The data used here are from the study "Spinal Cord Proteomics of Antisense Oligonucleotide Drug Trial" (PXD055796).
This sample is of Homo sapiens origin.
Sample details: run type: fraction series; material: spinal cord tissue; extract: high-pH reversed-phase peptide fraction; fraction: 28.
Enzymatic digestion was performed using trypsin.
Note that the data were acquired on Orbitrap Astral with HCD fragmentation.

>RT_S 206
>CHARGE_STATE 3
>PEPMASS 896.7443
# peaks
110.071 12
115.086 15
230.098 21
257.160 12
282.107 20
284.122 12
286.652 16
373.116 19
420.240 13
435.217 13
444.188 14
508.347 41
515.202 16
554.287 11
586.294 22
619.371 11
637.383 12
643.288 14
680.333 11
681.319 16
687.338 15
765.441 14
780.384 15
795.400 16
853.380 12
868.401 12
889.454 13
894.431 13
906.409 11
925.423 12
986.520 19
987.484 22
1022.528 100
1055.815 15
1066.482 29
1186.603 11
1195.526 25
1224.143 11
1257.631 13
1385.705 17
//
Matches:
- [+304.2071]-DC[+57.0215]TVNGDEPDC[+57.0215]VPC[+57.0215]QEGK[+304.2071] 99%
Modifications: a TMTpro tag on the N-terminus, carbamidomethylation on C2, carbamidomethylation on C11, carbamidomethylation on C14 and a TMTpro tag on K18
Formula: C96[13C]14H176N26[15N]4O41S3
Intensity explained: 43%
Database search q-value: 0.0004
Taxon: Homo sapiens
Matched peaks: 373.116 is internal-PDC[+57.0215] | 420.240 is b1 | 508.347 is y2 | 619.371 is y3-H2O | 637.383 is y3 | 681.319 is b3 | 765.441 is y4 | 780.384 is b4 | 894.431 is b5 | 1022.528 is y6 | 1066.482 is b7 | 1195.526 is b8